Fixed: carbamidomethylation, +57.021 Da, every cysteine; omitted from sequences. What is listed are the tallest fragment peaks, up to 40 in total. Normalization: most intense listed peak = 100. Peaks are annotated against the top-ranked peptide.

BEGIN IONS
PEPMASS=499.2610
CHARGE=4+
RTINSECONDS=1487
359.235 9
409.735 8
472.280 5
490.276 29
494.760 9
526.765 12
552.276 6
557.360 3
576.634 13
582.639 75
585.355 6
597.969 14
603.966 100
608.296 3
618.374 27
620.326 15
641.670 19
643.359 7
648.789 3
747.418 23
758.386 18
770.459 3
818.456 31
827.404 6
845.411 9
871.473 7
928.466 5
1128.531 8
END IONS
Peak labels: 359.235 = y3 +LAR, 490.276 = y4 +M, 618.374 = y5 +K, 747.418 = y6 +E, 818.456 = y7 +A, 409.735 = y7++, 526.765 = y9++ +SM(+15.99), 648.789 = y11++ +ED, 603.966 = y15+++, 641.670 = y16+++ +I, 585.355 = b5, 557.360 = a5, 494.760 = p-H2O++++
Assignment: AIMRLLEDSM(+15.99)AEKMLAR - 95%
PTMs: oxidation on M10; Elemental formula: C83H148N24O26S3; Calculated mass: 1993.0159 Da; Bonds covered: 10 of 16; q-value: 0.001; Observed mass: 1993.015 Da; Residues whose order the peaks leave open: M3-L5, E7-D8, S9-M10, L15-R17

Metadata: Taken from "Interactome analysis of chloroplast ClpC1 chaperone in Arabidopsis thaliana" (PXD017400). The sample was obtained from Arabidopsis thaliana. Strep-Tactin XT affinity purification, SDS-PAGE, 6 gel slices per lane, in-gel trypsin digestion, nanoLC C18 100 min gradient, Q Exactive data-dependent MS/MS. Recorded for this sample: material: rosette leaf, StrepTactin affinity eluate. Protein digestion was performed with trypsin. The measurements were made on Q Exactive.